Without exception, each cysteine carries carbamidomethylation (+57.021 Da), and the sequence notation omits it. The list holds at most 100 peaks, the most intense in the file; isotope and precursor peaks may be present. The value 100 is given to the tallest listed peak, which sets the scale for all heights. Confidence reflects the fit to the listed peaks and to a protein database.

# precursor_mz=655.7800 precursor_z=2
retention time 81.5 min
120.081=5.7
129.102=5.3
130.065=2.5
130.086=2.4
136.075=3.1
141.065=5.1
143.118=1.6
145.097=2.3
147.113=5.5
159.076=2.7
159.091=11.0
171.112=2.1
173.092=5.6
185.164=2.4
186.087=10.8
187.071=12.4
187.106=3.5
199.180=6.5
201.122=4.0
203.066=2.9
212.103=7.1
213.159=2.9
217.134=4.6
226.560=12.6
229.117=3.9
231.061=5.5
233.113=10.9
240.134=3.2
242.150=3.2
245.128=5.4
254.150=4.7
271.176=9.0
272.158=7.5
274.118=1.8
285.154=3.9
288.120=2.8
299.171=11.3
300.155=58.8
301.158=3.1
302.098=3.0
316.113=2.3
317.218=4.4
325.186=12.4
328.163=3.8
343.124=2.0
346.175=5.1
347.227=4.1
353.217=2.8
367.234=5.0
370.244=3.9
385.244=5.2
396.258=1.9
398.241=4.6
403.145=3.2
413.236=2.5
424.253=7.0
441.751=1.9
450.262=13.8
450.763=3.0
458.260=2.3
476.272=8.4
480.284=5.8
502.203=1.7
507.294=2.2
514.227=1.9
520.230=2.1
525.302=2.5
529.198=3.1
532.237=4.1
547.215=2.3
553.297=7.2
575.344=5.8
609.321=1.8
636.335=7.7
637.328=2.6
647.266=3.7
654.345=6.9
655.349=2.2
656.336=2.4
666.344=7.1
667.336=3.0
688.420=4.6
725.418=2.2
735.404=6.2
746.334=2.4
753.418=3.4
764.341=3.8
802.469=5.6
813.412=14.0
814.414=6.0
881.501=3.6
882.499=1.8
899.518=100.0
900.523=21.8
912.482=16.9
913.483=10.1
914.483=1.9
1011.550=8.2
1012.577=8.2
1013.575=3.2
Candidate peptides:
1) WSDGTPFTADDV [favoured, 70%]
Precursor neutral mass: 1309.545 Da
Annotation:
120.08 → Imm-F
159.09 → Imm-W
233.11 → y2+
274.12 → b2+
520.23 → y5+
529.20 → b5-H2O+
547.22 → b5+
647.27 → parent-NH3++
746.33 → y7-H2O+
764.34 → y7+

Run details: Sample species: Fervidobacterium pennivorans DSM 9078. Conditions of this sample: strain: DSM 9078; genome: CP003260. Digestion protease: trypsin. Run on Orbitrap Exploris 480.